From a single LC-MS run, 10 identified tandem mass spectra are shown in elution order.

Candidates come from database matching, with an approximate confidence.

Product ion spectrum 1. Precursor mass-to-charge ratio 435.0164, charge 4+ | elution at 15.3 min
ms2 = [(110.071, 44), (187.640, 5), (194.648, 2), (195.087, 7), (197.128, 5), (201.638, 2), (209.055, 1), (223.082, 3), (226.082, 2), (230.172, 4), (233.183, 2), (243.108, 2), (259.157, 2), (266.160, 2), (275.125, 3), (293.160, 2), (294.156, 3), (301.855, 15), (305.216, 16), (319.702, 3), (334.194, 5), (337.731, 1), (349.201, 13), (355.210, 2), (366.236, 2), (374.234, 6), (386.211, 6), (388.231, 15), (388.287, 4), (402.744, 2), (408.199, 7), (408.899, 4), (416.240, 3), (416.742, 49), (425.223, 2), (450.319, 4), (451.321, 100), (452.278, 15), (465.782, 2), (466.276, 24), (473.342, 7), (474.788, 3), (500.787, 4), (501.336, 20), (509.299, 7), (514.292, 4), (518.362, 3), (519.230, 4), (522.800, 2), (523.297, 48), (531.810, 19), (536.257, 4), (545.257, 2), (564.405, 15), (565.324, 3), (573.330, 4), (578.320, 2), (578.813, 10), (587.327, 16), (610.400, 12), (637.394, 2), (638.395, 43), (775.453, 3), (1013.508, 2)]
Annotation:
  451.321 y1 +K(tmtpro)
  564.405 y2 +L
  501.336 b2 +(tmtpro)-PV
  638.395 b3 +H
  319.702 b3^2+
  775.453 b4 +H
  388.231 b4^2+
  259.157 b4^3+
  416.742 b5^2+ +G
  466.276 b6^2+ +V
  523.297 b7^2+ +N
  349.201 b7^3+
  587.327 b8^2+ +Q
  514.292 b7-H2O^2+
  578.320 b8-H2O^2+
  578.813 b8-NH3^2+
  473.342 a2
  610.400 a3
  195.087 int(HG)
  243.108 int(NQ)
  275.125 int(HH)
  294.156 int(HGV)
  408.199 int(HGVN)
  110.071 imm. H
  305.216 intact tag
Possible sequences:
1) (tmtpro)-PVHHGVNQLK(tmtpro) (99%)

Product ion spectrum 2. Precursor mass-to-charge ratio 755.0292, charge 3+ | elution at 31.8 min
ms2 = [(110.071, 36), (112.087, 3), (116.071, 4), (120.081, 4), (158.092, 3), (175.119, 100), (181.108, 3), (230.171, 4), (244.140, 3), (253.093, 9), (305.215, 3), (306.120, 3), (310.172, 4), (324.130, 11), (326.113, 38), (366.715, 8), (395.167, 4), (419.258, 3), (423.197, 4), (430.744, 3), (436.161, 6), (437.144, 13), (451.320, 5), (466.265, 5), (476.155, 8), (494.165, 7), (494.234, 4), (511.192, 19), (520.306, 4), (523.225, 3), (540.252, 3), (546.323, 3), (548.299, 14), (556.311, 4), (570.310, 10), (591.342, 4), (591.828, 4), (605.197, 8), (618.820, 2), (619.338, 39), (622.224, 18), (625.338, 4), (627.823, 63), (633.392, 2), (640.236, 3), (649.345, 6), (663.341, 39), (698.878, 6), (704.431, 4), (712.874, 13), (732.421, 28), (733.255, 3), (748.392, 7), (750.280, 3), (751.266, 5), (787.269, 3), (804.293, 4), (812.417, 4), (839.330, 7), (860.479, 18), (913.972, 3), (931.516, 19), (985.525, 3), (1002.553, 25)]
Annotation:
  175.119 y1 +R
  326.113 y2 +C(triox)
  511.192 y4 +GQ
  640.236 y5 +E
  839.330 y7 +AQ
  419.258 b1 +(tmtpro)-N
  548.299 b2 +E
  619.338 b3 +A
  732.421 b4 +I
  860.479 b5 +Q
  931.516 b6 +A
  1002.553 b7 +A
  570.310 b8^2+ +H
  627.823 b9^2+ +D
  663.341 b10^2+ +A
  712.874 b11^2+ +V
  748.392 b12^2+ +A
  812.417 b13^2+ +Q
  158.092 y1-NH3
  436.161 y3-H2O
  437.144 y3-NH3
  494.165 y4-NH3
  622.224 y5-H2O
  750.280 y6-H2O
  751.266 y6-NH3
  985.525 b7-NH3
  618.820 b9-H2O^2+
  520.306 a2
  591.342 a3
  253.093 int(HD)
  324.130 int(AHD)
  395.167 int(AAHD)
  423.197 int(HDAV)
  110.071 imm. H
  112.087 imm. R-NH3
  305.215 intact tag
Possible sequences:
1) (tmtpro)-NEAIQAAHDAVAQEGQC(triox)R (90%)

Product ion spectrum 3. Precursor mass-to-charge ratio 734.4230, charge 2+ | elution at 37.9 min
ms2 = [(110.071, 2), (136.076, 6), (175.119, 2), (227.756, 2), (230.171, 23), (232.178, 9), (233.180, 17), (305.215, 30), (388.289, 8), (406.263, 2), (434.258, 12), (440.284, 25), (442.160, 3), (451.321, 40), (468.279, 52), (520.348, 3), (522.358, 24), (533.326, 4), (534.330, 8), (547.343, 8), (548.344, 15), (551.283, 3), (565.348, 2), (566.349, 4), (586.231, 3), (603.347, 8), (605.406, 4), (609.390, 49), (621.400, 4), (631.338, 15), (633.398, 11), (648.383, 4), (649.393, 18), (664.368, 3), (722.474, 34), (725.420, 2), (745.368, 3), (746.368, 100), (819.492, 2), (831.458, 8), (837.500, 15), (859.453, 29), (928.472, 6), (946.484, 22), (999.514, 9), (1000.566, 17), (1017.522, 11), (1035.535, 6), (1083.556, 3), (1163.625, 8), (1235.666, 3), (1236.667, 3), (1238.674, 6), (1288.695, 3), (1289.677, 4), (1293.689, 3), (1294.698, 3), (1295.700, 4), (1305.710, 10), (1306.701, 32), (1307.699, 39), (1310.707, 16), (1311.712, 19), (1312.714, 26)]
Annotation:
  451.321 y1 +K(tmtpro)
  522.358 y2 +A
  609.390 y3 +S
  722.474 y4 +I
  837.500 y5 +D
  1000.566 y6 +Y
  468.279 b1 +(tmtpro)-Y
  631.338 b2 +Y
  746.368 b3 +D
  859.453 b4 +I
  946.484 b5 +S
  1017.522 b6 +A
  819.492 y5-H2O
  928.472 b5-H2O
  999.514 b6-H2O
  440.284 a1
  603.347 a2
  831.458 a4
  725.420 precursor-H2O^2+
  136.076 imm. Y
  305.215 intact tag
Possible sequences:
1) (tmtpro)-YYDISAK(tmtpro) (99%)

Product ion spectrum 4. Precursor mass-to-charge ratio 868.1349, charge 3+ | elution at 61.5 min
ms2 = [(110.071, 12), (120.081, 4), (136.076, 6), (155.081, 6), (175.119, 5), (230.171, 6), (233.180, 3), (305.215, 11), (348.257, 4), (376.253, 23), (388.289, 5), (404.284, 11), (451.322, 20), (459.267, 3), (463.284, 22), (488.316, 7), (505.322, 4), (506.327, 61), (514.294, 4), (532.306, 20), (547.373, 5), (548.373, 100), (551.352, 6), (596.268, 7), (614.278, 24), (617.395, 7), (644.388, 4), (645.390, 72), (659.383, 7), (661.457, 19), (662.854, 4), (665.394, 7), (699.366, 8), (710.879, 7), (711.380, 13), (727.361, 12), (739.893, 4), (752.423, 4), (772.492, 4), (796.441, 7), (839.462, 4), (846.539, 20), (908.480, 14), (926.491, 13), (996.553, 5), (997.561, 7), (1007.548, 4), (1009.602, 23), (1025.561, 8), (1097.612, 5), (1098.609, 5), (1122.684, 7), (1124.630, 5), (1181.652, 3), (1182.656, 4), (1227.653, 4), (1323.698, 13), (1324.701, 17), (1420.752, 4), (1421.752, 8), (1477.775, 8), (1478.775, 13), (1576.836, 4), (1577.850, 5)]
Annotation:
  175.119 y1 +R
  459.267 y4 +VQG
  659.383 y6 +TV
  796.441 y7 +H
  996.553 y9 +SL
  1097.612 y10 +T
  1323.698 y12 +PE
  1420.752 y13 +P
  710.879 y13^2+
  1477.775 y14 +G
  1576.836 y15 +V
  404.284 b1 +(tmtpro)-V
  551.352 b2 +F
  665.394 b3 +N
  752.423 b4 +S
  839.462 b5 +S
  926.491 b6 +S
  1025.561 b7 +V
  1124.630 b8 +V
  1181.652 b9 +G
  908.480 b6-H2O
  1007.548 b7-H2O
  997.561 a7
  110.071 imm. H
  120.081 imm. F
  305.215 intact tag
  711.380 y13^2+ 13C
  1098.609 y10 13C
  1182.656 b9 13C
  1324.701 y12 13C
  1421.752 y13 13C
  1478.775 y14 13C
  1577.850 y15 13C
Possible sequences:
1) (tmtpro)-VFNSSSVVGPPETSLHTVVQGR picked at isotope +1 (99%)

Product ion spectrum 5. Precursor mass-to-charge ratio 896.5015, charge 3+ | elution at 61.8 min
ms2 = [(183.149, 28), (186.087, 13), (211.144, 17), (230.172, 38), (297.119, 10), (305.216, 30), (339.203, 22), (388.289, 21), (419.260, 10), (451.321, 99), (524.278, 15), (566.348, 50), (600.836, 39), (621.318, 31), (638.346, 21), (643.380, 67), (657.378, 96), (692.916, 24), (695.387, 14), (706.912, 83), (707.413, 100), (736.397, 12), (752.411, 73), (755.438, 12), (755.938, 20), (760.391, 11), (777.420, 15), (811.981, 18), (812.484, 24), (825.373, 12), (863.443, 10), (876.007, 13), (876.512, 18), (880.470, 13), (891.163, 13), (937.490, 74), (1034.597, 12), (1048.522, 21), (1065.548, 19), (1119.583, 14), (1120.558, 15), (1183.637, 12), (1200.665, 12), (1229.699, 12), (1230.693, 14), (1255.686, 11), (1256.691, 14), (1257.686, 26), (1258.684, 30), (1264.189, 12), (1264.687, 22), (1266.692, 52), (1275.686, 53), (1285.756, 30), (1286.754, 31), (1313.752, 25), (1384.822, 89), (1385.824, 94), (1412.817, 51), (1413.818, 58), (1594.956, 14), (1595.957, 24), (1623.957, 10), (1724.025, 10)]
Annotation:
  451.321 y1 +K(tmtpro)
  566.348 y2 +D
  695.387 y3 +E
  752.411 y4 +G
  880.470 y5 +Q
  937.490 y6 +G
  1065.548 y7 +Q
  1275.686 y9 +PL
  638.346 y9^2+
  419.260 b1 +(tmtpro)-N
  621.318 b3 +SD
  777.420 b4 +R
  1200.665 b9
  600.836 b9^2+
  1313.752 b10 +I
  657.378 b10^2+
  1412.817 b11 +V
  706.912 b11^2+
  755.438 b12^2+ +P
  811.981 b13^2+ +L
  876.007 b14^2+ +Q
  863.443 y5-NH3
  1048.522 y7-NH3
  524.278 y7-H2O^2+
  1257.686 y9-H2O
  760.391 b4-NH3
  1183.637 b9-NH3
  1285.756 a10
  1384.822 a11
  183.149 int(PL-CO)
  186.087 int(QG)
  211.144 int(PL)
  339.203 int(PLQ)
  305.216 intact tag
  707.413 b11^2+ 13C
  755.938 b12^2+ 13C
  812.484 b13^2+ 13C
  876.512 b14^2+ 13C
  1258.684 y9-H2O 13C
  1286.754 a10 13C
  1385.824 a11 13C
  1413.818 b11 13C
Possible sequences:
1) (tmtpro)-NSDRPGVLGIVPLQGQGEDK(tmtpro) (99%)

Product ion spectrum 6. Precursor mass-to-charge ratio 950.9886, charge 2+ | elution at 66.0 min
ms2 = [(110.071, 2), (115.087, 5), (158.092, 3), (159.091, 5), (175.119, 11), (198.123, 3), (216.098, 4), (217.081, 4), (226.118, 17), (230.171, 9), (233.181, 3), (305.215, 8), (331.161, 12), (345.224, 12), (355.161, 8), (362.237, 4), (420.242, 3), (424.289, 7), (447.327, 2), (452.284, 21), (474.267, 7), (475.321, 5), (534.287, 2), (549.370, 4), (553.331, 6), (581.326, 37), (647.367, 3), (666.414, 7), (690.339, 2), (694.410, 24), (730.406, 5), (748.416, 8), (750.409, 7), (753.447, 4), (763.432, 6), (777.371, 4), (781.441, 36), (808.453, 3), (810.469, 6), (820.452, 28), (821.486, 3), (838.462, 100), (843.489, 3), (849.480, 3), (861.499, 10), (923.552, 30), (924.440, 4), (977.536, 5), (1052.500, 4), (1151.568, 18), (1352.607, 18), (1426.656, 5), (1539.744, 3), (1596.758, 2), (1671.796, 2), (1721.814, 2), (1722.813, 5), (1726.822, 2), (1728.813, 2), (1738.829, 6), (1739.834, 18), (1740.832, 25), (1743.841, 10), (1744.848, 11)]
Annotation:
  175.119 y1 +R
  345.224 y3 +GL
  474.267 y4 +E
  690.339 y6 +SE
  777.371 y7 +S
  924.440 y8 +F
  1052.500 y9 +Q
  1151.568 y10 +V
  1426.656 y12 +GW(diox)
  1539.744 y13 +L
  362.237 b1 +(tmtpro)-G
  475.321 b2 +L
  750.409 b4 +GW(diox)
  849.480 b5 +V
  977.536 b6 +Q
  158.092 y1-NH3
  1352.607 y11-NH3
  1596.758 b12-NH3
  447.327 a2
  821.486 a5
  159.091 imm. W
  305.215 intact tag
Possible sequences:
1) (tmtpro)-GLGW(diox)VQFSSEEGLR (90%)

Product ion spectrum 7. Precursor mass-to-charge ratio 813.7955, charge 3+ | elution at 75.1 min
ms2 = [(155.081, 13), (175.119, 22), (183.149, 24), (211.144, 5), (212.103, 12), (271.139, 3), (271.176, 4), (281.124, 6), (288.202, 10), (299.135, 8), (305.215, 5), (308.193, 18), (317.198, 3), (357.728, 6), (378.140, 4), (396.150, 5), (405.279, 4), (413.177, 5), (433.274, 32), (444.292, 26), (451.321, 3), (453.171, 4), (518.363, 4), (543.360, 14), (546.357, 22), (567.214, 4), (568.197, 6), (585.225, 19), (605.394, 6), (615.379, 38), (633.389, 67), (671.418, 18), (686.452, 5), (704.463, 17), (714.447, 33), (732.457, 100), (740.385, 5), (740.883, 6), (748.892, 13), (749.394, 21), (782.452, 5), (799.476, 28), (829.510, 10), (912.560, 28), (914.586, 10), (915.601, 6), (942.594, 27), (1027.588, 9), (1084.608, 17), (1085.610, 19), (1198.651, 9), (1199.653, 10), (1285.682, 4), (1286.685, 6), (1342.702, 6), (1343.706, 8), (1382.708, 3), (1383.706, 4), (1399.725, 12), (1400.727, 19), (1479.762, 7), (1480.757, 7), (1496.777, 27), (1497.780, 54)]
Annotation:
  175.119 y1 +R
  288.202 y2 +I
  444.292 y4 +GV
  543.360 y5 +V
  671.418 y6 +Q
  799.476 y7 +Q
  912.560 y8 +I
  1027.588 y9 +D
  1084.608 y10 +G
  1198.651 y11 +N
  1285.682 y12 +S
  1342.702 y13 +G
  1399.725 y14 +G
  1496.777 y15 +P
  748.892 y15^2+
  433.274 b1 +(tmtpro)-Q
  546.357 b2 +L
  633.389 b3 +S
  732.457 b4 +V
  829.510 b5 +P
  942.594 b6 +I
  271.176 y2-NH3
  782.452 y7-NH3
  1382.708 y14-NH3
  1479.762 y15-NH3
  740.385 y15-NH3^2+
  615.379 b3-H2O
  714.447 b4-H2O
  405.279 a1
  518.363 a2
  605.394 a3
  704.463 a4
  155.081 int(PG)
  183.149 int(PI-CO)
  211.144 int(PI)
  212.103 int(PGG)
  299.135 int(PGGS)
  413.177 int(PGGSN)
  305.215 intact tag
  740.883 y15-NH3^2+ 13C
  749.394 y15^2+ 13C
  1085.610 y10 13C
  1199.653 y11 13C
  1286.685 y12 13C
  1343.706 y13 13C
  1383.706 y14-NH3 13C
  1400.727 y14 13C
  1480.757 y15-NH3 13C
  1497.780 y15 13C
Possible sequences:
1) (tmtpro)-QLSVPIPGGSNGDIQQVGVIR picked at isotope +1 (99%)

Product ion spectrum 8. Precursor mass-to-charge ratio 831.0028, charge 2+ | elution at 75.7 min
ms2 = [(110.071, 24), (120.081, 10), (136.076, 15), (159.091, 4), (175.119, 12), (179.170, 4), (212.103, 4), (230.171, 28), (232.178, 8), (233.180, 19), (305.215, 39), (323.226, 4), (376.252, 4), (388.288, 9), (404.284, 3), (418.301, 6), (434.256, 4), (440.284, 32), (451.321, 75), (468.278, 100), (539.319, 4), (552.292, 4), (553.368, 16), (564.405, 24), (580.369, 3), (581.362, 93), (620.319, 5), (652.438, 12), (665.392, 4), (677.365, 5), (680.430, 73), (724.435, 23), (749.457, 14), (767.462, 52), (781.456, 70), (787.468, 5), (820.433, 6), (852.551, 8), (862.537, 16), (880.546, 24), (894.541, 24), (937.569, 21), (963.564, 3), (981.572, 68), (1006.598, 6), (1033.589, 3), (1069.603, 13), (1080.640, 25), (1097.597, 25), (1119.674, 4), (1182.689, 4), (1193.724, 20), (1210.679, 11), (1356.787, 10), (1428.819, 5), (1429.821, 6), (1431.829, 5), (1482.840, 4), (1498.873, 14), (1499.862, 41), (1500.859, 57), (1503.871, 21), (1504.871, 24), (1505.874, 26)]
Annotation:
  451.321 y1 +K(tmtpro)
  564.405 y2 +I
  724.435 y3 +C(cam)
  781.456 y4 +G
  894.541 y5 +L
  981.572 y6 +S
  1080.640 y7 +V
  1193.724 y8 +L
  468.278 b1 +(tmtpro)-Y
  581.362 b2 +L
  680.430 b3 +V
  767.462 b4 +S
  880.546 b5 +L
  937.569 b6 +G
  1097.597 b7 +C(cam)
  1210.679 b8 +I
  963.564 y6-H2O
  749.457 b4-H2O
  862.537 b5-H2O
  440.284 a1
  553.368 a2
  652.438 a3
  852.551 a5
  1069.603 a7
  1182.689 a8
  136.076 imm. Y
  305.215 intact tag
Possible sequences:
1) (tmtpro)-YLVSLGC(cam)IK(tmtpro) (99%)

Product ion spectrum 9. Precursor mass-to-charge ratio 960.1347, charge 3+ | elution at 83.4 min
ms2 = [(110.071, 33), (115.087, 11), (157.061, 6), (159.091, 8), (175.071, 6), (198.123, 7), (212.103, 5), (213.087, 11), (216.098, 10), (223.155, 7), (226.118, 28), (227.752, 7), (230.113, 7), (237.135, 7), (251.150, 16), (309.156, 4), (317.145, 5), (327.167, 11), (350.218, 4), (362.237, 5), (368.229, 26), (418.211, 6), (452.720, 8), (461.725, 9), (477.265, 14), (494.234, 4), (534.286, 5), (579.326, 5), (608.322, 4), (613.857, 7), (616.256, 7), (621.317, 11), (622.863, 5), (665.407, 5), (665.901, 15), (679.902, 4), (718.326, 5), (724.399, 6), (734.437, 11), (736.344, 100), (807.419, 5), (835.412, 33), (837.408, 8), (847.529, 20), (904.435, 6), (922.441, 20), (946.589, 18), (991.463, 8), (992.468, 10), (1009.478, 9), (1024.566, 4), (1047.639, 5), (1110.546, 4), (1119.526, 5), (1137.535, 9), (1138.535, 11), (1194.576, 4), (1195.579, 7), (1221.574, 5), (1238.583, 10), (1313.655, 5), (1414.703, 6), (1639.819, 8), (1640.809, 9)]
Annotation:
  368.229 y3 +HLV
  724.399 y6 +EQV
  362.237 b1 +(tmtpro)-G
  477.265 b2 +D
  534.286 b3 +G
  621.317 b4 +S
  736.344 b5 +D
  835.412 b6 +V
  922.441 b7 +S
  1009.478 b8 +S
  1137.535 b9 +Q
  1238.583 b10 +T
  350.218 y3-H2O
  718.326 b5-H2O
  904.435 b7-H2O
  991.463 b8-H2O
  1119.526 b9-H2O
  807.419 a6
  157.061 int(SS-H2O)
  175.071 int(SS)
  198.123 int(PQ-CO)
  212.103 int(QT-H2O)
  216.098 int(SQ)
  223.155 int(HL-CO)
  226.118 int(PQ)
  230.113 int(QT)
  237.135 int(VH)
  251.150 int(HL)
  309.156 int(QTP-H2O)
  317.145 int(SQT)
  327.167 int(QTP)
  494.234 int(EQVH)
  616.256 int(PQTSSD)
  110.071 imm. H
  159.091 imm. W
  992.468 b8-H2O 13C
  1138.535 b9 13C
Possible sequences:
1) (tmtpro)-GDGSDVSSQTPQTSSDWLEQVHLV picked at isotope +2 (90%)

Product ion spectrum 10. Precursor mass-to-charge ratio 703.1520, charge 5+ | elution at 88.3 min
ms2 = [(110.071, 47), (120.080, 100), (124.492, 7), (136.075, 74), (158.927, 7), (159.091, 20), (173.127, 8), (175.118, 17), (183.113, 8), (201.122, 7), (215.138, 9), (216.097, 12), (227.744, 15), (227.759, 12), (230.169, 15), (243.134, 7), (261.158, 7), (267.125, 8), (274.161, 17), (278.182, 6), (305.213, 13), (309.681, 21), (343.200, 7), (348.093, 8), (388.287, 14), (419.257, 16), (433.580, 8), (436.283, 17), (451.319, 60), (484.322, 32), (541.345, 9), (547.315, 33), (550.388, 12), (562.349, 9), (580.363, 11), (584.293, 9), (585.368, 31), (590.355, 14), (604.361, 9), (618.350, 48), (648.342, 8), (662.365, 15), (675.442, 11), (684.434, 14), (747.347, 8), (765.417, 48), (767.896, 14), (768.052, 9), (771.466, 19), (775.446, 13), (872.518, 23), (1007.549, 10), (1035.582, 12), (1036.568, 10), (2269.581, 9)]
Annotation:
  175.118 y1 +R
  484.322 y4 +PVL
  585.368 y5 +T
  684.434 y6 +V
  771.466 y7 +S
  872.518 y8 +T
  1035.582 y9 +Y
  419.257 b1 +(tmtpro)-N
  547.315 b2 +Q
  618.350 b3 +A
  765.417 b4 +F
  1007.549 b6 +IE
  648.342 y11-NH3^2+
  590.355 a3
  173.127 int(VT-CO)
  183.113 int(VT-H2O)
  201.122 int(VT)
  215.138 int(IE-CO)
  216.097 int(NT)
  243.134 int(IE)
  261.158 int(FI)
  120.080 imm. F
  136.075 imm. Y
  305.213 intact tag
Possible sequences:
1) (tmtpro)-NQAFIEMNTEEAANTMVNYYTSVTPVLR picked at isotope +1 (85%)
2) another sequence or form (15%)

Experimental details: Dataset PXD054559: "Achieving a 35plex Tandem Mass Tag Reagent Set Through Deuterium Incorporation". Sample: Homo sapiens. Experimental condition: material: cells. The protein sample was treated with trypsin for digestion. Fragmentation was carried out by HCD.